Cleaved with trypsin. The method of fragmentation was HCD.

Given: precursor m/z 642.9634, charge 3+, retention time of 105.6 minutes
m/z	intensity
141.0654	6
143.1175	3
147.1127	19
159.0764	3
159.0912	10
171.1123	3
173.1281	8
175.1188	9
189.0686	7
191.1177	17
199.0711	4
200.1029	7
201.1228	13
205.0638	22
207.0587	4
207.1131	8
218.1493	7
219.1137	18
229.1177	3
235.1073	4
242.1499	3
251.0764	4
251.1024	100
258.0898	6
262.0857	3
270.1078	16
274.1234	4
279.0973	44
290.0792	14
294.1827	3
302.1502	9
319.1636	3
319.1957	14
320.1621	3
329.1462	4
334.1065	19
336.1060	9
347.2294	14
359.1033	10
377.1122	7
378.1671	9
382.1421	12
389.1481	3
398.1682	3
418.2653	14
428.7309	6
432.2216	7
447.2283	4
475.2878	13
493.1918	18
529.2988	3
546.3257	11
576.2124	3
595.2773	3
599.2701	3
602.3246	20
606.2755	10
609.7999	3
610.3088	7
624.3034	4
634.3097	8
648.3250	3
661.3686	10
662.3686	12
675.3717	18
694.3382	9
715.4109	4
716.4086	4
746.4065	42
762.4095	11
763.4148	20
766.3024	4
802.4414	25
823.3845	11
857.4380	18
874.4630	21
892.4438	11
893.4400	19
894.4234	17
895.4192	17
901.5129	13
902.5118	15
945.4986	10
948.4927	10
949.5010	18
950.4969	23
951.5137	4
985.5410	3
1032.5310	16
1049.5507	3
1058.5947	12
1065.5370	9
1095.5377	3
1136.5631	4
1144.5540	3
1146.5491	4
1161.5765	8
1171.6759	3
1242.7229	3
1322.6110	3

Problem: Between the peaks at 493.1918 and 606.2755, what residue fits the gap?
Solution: Taking the difference yields 113.0837, in agreement with leucine or isoleucine (L/I), residue mass 113.0841.

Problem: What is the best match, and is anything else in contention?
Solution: DYVDIC(+57.02)ESAQAEQASLK
Confidence: 0.99

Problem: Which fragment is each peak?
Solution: 251.1024 = a2, 279.0973 = b2, 746.4065 = y7, 874.4630 = y8, 147.1127 = y1, 857.4380 = y8-NH3, 675.3717 = y6, 493.1918 = b4, 1032.5310 = y10, 347.2294 = y3, 418.2653 = y4, 201.1228 = y4-NH3^2, 546.3257 = y5, 945.4986 = y9, 359.1033 = internal C(+57.02)ES-H2O, 606.2755 = b5, 378.1671 = b3, 1161.5765 = y11, 377.1122 = internal C(+57.02)ES, 428.7309 = y8-H2O^2, 329.1462 = internal QAE, 766.3024 = b6, 1144.5540 = y11-NH3, 529.2988 = y5-NH3, 389.1481 = internal DIC(+57.02)